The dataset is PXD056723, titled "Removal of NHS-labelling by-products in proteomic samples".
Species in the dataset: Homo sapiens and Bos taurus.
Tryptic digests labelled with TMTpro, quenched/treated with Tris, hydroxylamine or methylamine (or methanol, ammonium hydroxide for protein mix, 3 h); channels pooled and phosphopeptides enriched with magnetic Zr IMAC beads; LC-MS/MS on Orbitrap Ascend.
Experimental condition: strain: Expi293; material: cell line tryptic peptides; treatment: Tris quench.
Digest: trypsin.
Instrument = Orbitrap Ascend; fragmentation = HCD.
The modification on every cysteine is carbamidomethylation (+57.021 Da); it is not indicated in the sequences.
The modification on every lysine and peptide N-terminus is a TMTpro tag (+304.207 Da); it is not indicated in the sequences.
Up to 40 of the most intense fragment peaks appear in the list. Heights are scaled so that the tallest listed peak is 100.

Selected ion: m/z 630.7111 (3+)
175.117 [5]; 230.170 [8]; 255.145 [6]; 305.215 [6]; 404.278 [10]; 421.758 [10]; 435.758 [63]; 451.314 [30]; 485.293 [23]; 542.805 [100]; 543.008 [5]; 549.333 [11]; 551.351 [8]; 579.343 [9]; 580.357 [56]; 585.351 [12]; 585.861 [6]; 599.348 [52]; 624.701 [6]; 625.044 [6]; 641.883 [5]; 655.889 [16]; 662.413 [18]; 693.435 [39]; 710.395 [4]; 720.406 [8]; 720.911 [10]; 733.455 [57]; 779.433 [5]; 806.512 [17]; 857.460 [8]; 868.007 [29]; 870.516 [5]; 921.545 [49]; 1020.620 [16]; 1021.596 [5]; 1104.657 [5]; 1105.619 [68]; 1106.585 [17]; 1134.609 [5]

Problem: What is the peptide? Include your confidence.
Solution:
  MLLAHVDLIEK, very high, 99%

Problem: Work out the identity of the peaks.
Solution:
y(1): 451.314
y(2): 580.357
y(3): 693.435
y(4): 806.512
y(5): 921.545
y(6): 1020.620
y(7) 2+: 579.343
b(2): 549.333
b(3): 662.413
b(4): 733.455
b(5): 870.516
b(5) 2+: 435.758
b(6) 2+: 485.293
b(7) 2+: 542.805
b(8) 2+: 599.348
b(9) 2+: 655.889
b(10) 2+: 720.406
p-H2O 3+: 624.701
p-NH3 3+: 625.044
b(10) 2+ isotope: 720.911

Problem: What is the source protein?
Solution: DNA-directed RNA polymerases I, II, and III subunit RPABC5 (POLR2L, P62875, Homo sapiens), residues 48 to 58.